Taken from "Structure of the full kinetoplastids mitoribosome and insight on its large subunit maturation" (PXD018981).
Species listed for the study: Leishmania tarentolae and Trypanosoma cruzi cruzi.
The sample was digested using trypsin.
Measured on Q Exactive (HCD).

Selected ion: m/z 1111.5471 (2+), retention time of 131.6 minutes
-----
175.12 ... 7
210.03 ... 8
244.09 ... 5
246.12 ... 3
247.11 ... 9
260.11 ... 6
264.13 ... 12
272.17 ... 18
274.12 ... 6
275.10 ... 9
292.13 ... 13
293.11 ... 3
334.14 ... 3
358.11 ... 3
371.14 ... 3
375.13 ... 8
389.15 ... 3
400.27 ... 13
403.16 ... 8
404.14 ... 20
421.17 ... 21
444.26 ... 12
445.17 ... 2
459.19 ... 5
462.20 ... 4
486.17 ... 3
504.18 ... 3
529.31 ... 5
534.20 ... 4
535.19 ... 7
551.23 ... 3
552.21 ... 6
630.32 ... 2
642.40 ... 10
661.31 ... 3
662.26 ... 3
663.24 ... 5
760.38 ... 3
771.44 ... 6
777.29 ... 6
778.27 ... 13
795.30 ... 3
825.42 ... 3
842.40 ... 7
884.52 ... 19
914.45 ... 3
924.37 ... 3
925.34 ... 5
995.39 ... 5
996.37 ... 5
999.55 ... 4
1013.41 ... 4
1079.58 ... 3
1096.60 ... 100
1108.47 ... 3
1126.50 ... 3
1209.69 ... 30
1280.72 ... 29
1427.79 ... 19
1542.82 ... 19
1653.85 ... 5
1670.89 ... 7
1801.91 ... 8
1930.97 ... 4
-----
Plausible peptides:
#1 QYEMQDFALPDLELEKPR (confidence 0.99)
Elemental formula: C99H152N24O32S
Theoretical neutral mass: 2221.0725 Da
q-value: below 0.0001
Protein: Rhodanese domain-containing protein (LtaPh_3035700, A0A640KTV9)
Order not shown by the fragments: Q1-Y2
Peaks accounted for: 175.12 [y1], 244.09 [internal QD], 260.11 [internal MQ], 264.13 [a2], 272.17 [y2], 274.12 [b2-H2O], 275.10 [b2-NH3], 292.13 [b2], 293.11 [internal YE], 334.14 [internal DFA], 371.14 [internal EMQ-H2O], 375.13 [internal MQD], 389.15 [internal EMQ], 400.27 [y3], 403.16 [b3-H2O], 404.14 [b3-NH3], 421.17 [b3], 462.20 [internal QDFA], 504.18 [internal EMQD], 529.31 [y4], 534.20 [b4-H2O], 535.19 [b4-NH3], 552.21 [b4], 642.40 [y5], 662.26 [b5-H2O], 663.24 [b5-NH3], 771.44 [y6], 777.29 [b6-H2O], 778.27 [b6-NH3], 795.30 [b6], 884.52 [y7], 924.37 [b7-H2O], 925.34 [b7-NH3], 995.39 [b8-H2O], 996.37 [b8-NH3], 999.55 [y8], 1013.41 [b8], 1079.58 [y9-NH3], 1096.60 [y9], 1108.47 [b9-H2O], 1126.50 [b9], 1209.69 [y10], 1280.72 [y11], 1427.79 [y12], 1542.82 [y13], 1653.85 [y14-NH3], 1670.89 [y14], 1801.91 [y15], 1930.97 [y16]